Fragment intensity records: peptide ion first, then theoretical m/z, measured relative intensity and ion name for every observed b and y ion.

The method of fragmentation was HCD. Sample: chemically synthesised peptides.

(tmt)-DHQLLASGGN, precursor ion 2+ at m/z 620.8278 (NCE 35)
133.061 28 y1
190.082 10 y2
247.104 14 y3
334.136 14 y4
345.197 52 b1
405.173 10 y5
418.745 93 b5 2+
454.264 45 b6 2+
482.256 69 b2
497.780 7 b7 2+
526.290 3 b8 2+
554.801 3 b9 2+
610.315 100 b3
723.399 72 b4
836.483 41 b5
907.520 21 b6

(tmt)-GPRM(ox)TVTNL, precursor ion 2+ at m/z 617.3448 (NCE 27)
132.102 3 y1
246.145 25 y2
287.192 9 b1
344.194 7 b4 2+
347.193 22 y3
394.718 10 b5 2+
444.252 27 b6 2+
494.776 29 b7 2+
540.346 6 b3
551.797 100 b8 2+
887.497 12 b6
947.498 5 y8
988.545 11 b7

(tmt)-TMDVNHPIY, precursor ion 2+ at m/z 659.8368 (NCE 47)
182.081 2 y1
295.165 3 y2
331.218 11 b1
462.258 8 b2
577.285 100 b3
676.354 18 b4
790.397 24 b5

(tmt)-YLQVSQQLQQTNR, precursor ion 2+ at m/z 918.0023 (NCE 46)
175.119 36 y1
289.162 8 y2
390.210 7 y3
393.234 100 b1
506.318 57 b2
518.268 5 y4
634.376 74 b3
646.327 6 y5
665.347 1 y11 2+
733.445 20 b4
759.411 4 y6
820.477 13 b5
887.469 4 y7
948.535 7 b6
1015.528 2 y8
1076.594 4 b7
1102.560 4 y9
1201.628 3 y10
1329.687 1 y11

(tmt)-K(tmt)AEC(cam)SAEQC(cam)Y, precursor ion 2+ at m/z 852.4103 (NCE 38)
182.081 10 y1
342.112 37 y2
470.170 3 y3
517.789 50 b5 2+
553.307 53 b6 2+
587.428 22 b1
617.829 100 b7 2+
658.465 8 b2
681.858 60 b8 2+
761.873 9 b9 2+
787.508 13 b3
947.538 6 b4
1034.570 14 b5
1105.608 16 b6
1234.650 26 b7
1362.709 8 b8

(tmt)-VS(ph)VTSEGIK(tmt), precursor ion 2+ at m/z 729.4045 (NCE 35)
329.239 73 b1
376.276 100 y1
489.360 13 y2
496.237 12 b2
546.381 56 y3
595.305 5 b3
675.424 20 y4
762.456 32 y5
863.504 41 y6
962.572 24 y7

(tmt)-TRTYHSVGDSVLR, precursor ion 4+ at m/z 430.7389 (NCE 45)
175.119 100 y1
244.163 14 b2 2+
288.203 49 y2
294.687 25 b3 2+
296.835 7 b5 3+
325.845 3 b6 3+
331.218 7 b1
376.219 32 b4 2+
387.271 19 y3
444.748 53 b5 2+
474.303 44 y4
487.319 2 b2
488.264 14 b6 2+
566.309 3 b8 2+
588.367 5 b3
589.330 7 y5
623.823 5 b9 2+
646.352 29 y6
751.430 15 b4

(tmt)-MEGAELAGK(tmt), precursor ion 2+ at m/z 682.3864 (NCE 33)
361.211 64 b1
376.276 36 y1
433.297 74 y2
490.253 73 b2
504.334 74 y3
547.275 24 b3
617.418 66 y4
618.312 43 b4
746.461 34 y5
747.354 100 b5
817.498 22 y6
860.439 62 b6
874.520 82 y7
931.476 58 b7
988.497 17 b8
1003.562 58 y8

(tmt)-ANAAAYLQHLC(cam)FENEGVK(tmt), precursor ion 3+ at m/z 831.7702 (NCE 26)
301.207 5 b1
376.276 50 y1
415.250 3 b2
452.750 12 y6 2+
475.344 9 y2
486.287 5 b3
532.366 52 y3
557.324 9 b4
585.317 100 b9 2+
606.300 2 y8 2+
628.362 31 b5
641.859 88 b10 2+
661.408 21 y4
662.842 3 y9 2+
721.874 51 b11 2+
731.372 44 y10 2+
775.451 38 y5
791.425 34 b6
795.401 27 y11 2+
851.943 4 y12 2+
859.930 37 b13 2+
904.494 54 y6
916.951 15 b14 2+
933.474 3 y13 2+
968.993 4 y14 2+
981.472 26 b15 2+
1009.983 9 b16 2+
1032.568 59 b8
1040.030 2 y16 2+
1051.562 34 y7
1059.517 15 b17 2+
1097.052 3 y17 2+
1169.626 24 b9
1211.593 57 y8
1282.711 2 b10
1324.677 27 y9
1461.736 7 y10